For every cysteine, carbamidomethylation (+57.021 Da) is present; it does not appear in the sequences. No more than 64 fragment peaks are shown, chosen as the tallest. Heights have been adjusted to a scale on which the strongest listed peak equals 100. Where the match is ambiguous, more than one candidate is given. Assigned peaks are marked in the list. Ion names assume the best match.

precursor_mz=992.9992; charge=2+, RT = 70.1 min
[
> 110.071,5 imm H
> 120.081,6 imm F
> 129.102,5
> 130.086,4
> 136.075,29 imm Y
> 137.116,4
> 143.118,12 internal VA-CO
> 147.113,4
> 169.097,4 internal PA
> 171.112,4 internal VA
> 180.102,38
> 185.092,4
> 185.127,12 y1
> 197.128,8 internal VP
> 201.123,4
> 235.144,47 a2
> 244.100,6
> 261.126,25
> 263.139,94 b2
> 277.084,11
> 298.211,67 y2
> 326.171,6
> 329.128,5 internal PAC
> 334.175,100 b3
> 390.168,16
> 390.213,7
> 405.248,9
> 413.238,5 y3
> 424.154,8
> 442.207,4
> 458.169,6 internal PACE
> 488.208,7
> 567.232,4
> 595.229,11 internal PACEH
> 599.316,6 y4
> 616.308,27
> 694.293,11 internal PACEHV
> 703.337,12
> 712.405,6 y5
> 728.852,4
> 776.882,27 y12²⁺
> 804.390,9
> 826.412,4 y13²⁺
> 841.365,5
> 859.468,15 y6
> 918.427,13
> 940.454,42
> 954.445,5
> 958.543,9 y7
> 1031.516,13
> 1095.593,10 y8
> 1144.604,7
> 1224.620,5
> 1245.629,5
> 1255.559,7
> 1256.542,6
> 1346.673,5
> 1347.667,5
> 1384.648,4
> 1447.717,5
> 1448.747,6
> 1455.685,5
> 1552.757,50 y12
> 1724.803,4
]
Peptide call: YVAVPACEHVFIWDLR(+10.01)
Confidence: 99%
Modified residues: a heavy SILAC label on R16 | Formula: C87[13C]6H135N19[15N]4O23S | Monoisotopic mass: 1983.9905 Da | Explained intensity: 60% | Cleavages seen: 11 of 15 | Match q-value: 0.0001 | Organism: Homo sapiens | Order not fixed by the main ion series: Y1-V2, P5-E8

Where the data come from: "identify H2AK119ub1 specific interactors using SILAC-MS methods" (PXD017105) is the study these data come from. Organism(s): Homo sapiens. Experimental condition: strain: HEK293T; material: nuclear extract pull-down; extract: mononucleosome pull-down, in-gel digest; bait: H2AK119ub1 mononucleosome and unmodified H2A mononucleosome mixed. Protease: trypsin. Spectra were acquired by HCD fragmentation; the instrument was Q Exactive.